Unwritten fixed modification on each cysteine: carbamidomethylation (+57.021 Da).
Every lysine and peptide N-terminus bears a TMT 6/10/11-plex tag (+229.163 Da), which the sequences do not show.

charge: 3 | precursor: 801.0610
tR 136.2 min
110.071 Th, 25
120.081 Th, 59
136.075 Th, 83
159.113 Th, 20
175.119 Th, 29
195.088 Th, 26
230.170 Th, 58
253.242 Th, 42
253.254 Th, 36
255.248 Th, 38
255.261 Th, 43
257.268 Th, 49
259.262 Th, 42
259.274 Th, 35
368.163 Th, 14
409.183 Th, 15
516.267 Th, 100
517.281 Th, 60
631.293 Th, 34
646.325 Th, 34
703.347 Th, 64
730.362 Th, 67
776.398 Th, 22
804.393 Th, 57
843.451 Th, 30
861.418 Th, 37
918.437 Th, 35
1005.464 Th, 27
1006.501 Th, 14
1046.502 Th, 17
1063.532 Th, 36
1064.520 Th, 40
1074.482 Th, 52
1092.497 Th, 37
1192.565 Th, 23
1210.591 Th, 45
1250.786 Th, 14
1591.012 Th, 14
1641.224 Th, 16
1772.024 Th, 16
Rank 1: GTEEGTGGSSVFGYIVDGHFR (firm)
Mass error: +2.6 ppm
Intensity explained: 72%
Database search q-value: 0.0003
Protein's organism: Mytilus galloprovincialis
Order taken from the database: G1-E3, G18-F20
Peak assignments:
516.267 → y4
136.075 → immonium Y
730.362 → y6
703.347 → b5
517.281 → b3
120.081 → immonium F
230.170 → cleaved tag
804.393 → b6
1074.482 → b10-H2O
1210.591 → y10
1092.497 → b10
861.418 → b7
1063.532 → y9
918.437 → b8
631.293 → y5
646.325 → b4
843.451 → y7
175.119 → y1
1005.464 → b9
195.088 → internal GH
110.071 → immonium H
776.398 → a6
1046.502 → y9-NH3
409.183 → internal VDGH
1006.501 → y8
368.163 → internal FGY

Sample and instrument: The biological material was derived from Mytilus galloprovincialis. Conditions of this sample: material: oocytes; multiplexed conditions: seawater control, DMSO 1.5 M, ethylene glycol 1.5 M, each cryoprotectant with flash freezing or monitored slow freezing; fraction: 4. The enzyme used for digestion was trypsin. The instrument used was LTQ Orbitrap Elite.